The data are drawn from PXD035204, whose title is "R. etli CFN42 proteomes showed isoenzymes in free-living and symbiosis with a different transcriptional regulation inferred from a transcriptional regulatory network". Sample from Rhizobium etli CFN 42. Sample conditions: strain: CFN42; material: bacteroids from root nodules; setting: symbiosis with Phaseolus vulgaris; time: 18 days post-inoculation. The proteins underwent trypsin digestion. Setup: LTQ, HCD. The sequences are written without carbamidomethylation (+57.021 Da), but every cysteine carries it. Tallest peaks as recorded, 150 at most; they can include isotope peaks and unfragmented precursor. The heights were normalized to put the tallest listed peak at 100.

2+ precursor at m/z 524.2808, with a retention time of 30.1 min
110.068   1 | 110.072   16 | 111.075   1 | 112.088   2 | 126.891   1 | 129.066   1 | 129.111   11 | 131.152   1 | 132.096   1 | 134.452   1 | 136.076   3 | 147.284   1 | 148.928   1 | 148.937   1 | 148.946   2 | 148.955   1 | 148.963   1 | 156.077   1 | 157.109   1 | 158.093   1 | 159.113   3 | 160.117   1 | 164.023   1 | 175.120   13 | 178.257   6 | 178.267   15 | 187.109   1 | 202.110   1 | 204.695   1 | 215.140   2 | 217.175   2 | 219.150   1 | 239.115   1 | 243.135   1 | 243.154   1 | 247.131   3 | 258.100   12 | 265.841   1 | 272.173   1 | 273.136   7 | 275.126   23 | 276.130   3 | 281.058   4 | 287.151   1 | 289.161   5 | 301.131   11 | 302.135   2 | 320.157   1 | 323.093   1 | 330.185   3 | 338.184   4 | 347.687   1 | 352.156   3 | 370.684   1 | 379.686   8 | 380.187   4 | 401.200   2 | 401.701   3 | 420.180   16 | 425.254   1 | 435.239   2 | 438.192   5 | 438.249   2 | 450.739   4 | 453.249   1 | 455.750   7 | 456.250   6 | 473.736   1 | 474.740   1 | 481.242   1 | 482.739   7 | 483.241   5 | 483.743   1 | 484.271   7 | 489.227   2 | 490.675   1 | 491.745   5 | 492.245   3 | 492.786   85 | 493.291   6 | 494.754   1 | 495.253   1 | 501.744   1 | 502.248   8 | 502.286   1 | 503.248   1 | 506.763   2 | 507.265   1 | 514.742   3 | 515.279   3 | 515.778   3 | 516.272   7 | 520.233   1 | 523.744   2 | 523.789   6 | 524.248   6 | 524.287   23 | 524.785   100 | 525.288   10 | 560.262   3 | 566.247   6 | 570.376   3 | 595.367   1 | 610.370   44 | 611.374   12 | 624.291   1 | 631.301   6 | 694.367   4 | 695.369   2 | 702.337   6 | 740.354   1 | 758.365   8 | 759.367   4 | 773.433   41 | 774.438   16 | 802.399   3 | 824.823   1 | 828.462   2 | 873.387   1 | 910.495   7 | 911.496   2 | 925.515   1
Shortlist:
1) HHYPAPVAR | highly likely, 95%
Modified residues: none | Molecular formula: C48H70N16O11 | Theoretical neutral mass: 1046.5410 Da | Error: +5.8 ppm | Bond coverage: 5 of 8 | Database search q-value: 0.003
Peak assignments:
175.120 y1 +R
610.370 y6
773.433 y7 +Y
910.495 y8 +H
455.750 y8++
275.126 b2 +HH
438.192 b3 +Y
802.399 b7
401.701 b7++
157.109 y1-H2O
158.093 y1-NH3
425.254 y4-NH3
420.180 b3-H2O
247.131 a2
515.279 parent-H2O++
110.072 H immonium
112.088 R-NH3 immonium
136.076 Y immonium
111.075 H immonium isotope
276.130 b2 isotope
456.250 y8++ isotope
515.778 parent-H2O++ isotope
611.374 y6 isotope
774.438 y7 isotope
911.496 y8 isotope